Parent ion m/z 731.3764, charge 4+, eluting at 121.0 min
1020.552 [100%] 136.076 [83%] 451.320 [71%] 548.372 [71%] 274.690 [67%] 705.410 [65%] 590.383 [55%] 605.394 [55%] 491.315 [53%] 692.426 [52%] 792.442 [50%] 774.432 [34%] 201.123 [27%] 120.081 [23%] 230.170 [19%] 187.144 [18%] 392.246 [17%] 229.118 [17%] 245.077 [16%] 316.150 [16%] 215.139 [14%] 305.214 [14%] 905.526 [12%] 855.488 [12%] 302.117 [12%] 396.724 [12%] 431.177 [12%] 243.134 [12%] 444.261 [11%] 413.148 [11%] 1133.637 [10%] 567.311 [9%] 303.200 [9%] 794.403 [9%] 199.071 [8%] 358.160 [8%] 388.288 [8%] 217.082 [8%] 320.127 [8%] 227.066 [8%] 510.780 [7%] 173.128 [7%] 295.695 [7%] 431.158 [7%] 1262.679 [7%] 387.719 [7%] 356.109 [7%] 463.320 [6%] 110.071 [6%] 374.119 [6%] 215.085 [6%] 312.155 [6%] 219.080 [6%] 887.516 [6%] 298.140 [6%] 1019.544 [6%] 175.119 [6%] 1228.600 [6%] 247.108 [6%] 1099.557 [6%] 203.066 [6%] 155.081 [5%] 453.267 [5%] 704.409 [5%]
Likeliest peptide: [+304.2071]-SVVDSLDIESMTIEDEYSGPK[+304.2071] (prob. 99%)
Mods: a TMTpro tag on the N-terminus and a TMTpro tag on K21
Monoisotopic mass: 2921.4713 Da
Bond coverage: 16 of 20
Organism: Homo sapiens
Peak annotations:
1020.552 [100%](b7) 136.076 [83%](imm(Y)) 451.320 [71%](y1) 548.372 [71%](y2) 274.690 [67%](y2(2+)) 705.410 [65%](b4) 590.383 [55%](b3) 605.394 [55%](y3) 491.315 [53%](b2) 692.426 [52%](y4) 792.442 [50%](b5) 774.432 [34%](b5-H2O) 201.123 [27%](internal SL) 120.081 [23%](n/a) 230.170 [19%](n/a) 187.144 [18%](internal TI-CO) 392.246 [17%](b1) 229.118 [17%](internal LD) 245.077 [16%](internal ED) 316.150 [16%](internal DSL) 215.139 [14%](internal TI) 305.214 [14%](tag ion) 905.526 [12%](b6) 855.488 [12%](y5) 302.117 [12%](internal SMT-H2O) 396.724 [12%](n/a) 431.177 [12%](internal DSLD) 243.134 [12%](internal IE) 444.261 [11%](n/a) 413.148 [11%](n/a) 1133.637 [10%](b8) 567.311 [9%](n/a) 303.200 [9%](y3(2+)) 794.403 [9%](n/a) 199.071 [8%](internal ES-H2O) 358.160 [8%](internal DIE) 388.288 [8%](n/a) 217.082 [8%](internal ES) 320.127 [8%](internal SMT) 227.066 [8%](internal ED-H2O) 510.780 [7%](n/a) 173.128 [7%](internal SL-CO) 295.695 [7%](n/a) 431.158 [7%](n/a) 1262.679 [7%](b9) 387.719 [7%](n/a) 356.109 [7%](internal EDE-H2O) 463.320 [6%](a2) 110.071 [6%](n/a) 374.119 [6%](internal EDE) 215.085 [6%](n/a) 312.155 [6%](n/a) 219.080 [6%](internal SM) 887.516 [6%](b6-H2O) 298.140 [6%](internal DSL-H2O) 1019.544 [6%](n/a) 175.119 [6%](n/a) 1228.600 [6%](y8) 247.108 [6%](n/a) 1099.557 [6%](y7) 203.066 [6%](internal DS) 155.081 [5%](internal GP) 453.267 [5%](n/a) 704.409 [5%](n/a)

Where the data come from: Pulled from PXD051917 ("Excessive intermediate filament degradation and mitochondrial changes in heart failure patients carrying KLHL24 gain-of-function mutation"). This sample is of Homo sapiens origin. Proteolytic enzyme: trypsin. Which instrument and fragmentation? Orbitrap Exploris 480 and HCD.